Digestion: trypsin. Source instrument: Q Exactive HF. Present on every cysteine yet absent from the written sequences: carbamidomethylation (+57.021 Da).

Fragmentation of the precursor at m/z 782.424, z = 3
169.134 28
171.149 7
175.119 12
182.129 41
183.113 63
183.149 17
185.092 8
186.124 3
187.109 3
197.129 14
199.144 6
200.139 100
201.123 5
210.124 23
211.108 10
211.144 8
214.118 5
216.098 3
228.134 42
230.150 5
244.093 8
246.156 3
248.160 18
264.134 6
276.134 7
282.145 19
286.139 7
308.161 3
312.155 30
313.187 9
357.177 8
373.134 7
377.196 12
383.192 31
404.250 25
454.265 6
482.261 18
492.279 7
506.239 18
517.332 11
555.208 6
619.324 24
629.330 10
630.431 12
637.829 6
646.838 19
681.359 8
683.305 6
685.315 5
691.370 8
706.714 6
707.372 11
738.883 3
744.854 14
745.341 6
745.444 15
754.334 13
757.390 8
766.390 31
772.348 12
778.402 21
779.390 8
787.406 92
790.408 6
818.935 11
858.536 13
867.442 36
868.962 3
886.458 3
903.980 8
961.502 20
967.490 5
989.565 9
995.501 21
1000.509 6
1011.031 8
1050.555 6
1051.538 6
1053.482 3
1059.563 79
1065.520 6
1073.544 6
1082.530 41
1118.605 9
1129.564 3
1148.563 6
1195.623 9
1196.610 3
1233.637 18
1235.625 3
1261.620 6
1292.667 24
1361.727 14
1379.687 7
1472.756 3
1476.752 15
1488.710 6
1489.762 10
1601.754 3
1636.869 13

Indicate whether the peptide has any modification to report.
No, nothing to report.

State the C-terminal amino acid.
K, that is, lysine.

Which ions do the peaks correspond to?
248.160	y2+ +TK
404.250	y4+ +GV
517.332	y5+ +I
745.444	y7+ +DI
858.536	y8+ +I
989.565	y9+ +M
1118.605	y10+ +E
1233.637	y11+ +D
1361.727	y12+ +K
681.359	y12++
1636.869	y14+ +FQ
818.935	y14++
903.980	y16++ +AV
961.502	y17++ +D
1011.031	y18++ +V
1059.563	y19++ +P
228.134	b2+ +QV
230.150	y2-H2O+
1472.756	y13-NH3+
1050.555	y19-H2O++
210.124	b2-H2O+
211.108	b2-NH3+
308.161	b3-NH3+
691.370	b7-H2O+
967.490	b9-NH3+
200.139	a2+
286.139	VDA internal
312.155	PVD internal
383.192	PVDA internal
482.261	PVDAV internal
629.330	PVDAVF internal

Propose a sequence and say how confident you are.
QVPVDAVFQKDEMIDIIGVTK, very likely, 90%

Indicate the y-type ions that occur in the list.
y2, y4, y5, y7, y8, y9, y10, y11, y12, y14, y16, y17, y18 and y19.